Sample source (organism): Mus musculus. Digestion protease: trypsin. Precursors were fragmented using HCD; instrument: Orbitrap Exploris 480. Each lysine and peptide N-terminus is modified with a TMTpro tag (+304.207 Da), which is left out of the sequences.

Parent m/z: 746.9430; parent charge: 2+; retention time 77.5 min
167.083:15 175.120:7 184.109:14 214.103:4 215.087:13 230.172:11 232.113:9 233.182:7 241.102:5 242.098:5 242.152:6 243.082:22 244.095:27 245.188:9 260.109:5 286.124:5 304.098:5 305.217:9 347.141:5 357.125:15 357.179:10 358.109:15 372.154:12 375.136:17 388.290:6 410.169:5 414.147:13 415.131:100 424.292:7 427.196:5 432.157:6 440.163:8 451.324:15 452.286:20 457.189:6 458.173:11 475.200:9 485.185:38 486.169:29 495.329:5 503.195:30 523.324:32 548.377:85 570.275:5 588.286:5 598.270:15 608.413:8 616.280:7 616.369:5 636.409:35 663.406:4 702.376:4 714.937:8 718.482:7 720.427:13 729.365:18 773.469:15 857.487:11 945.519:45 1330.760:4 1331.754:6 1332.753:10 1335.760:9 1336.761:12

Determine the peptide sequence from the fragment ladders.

At charge 2+, a precursor m/z of 746.9430 gives a neutral mass of 1491.871 Da.

From a start of water plus a proton (19.018), the y ions read from the C-terminal end:
y1 451.324: +432.306 = K(+304.21)
y2 548.377: +97.053 = P
y3 663.406: +115.029 = D
y4 720.427: +57.021 = G
y5 857.487: +137.060 = H
From the end of the y ladder to the whole peptide (MH+): 635.39 = a gap, left open

From a start of one proton (1.007), the b ions read from the N-terminal end:
b1 452.286: +451.279 = F with the terminal +304.21
b2 523.324: +71.038 = A
b3 636.409: +113.085 = L/I
b4 773.469: +137.060 = H
b6 945.519: +172.050 = perhaps D + G (order unknown)
MH+ - H2O - last b ion: 529.35 = perhaps K(+304.21) + P (order unknown)

The spectrum is assigned to FAIHGDPK, calculated mass 1491.869 Da. Caveat: nothing in these steps tells L from I.

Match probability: 0.90
Peak assignments:
  305.22 tag ion
  424.29 a1
  451.32 y1
  452.29 b1
  495.33 a2
  523.32 b2
  548.38 y2
  608.41 a3
  636.41 b3
  663.41 y3
  720.43 y4
  773.47 b4
  857.49 y5
  945.52 b6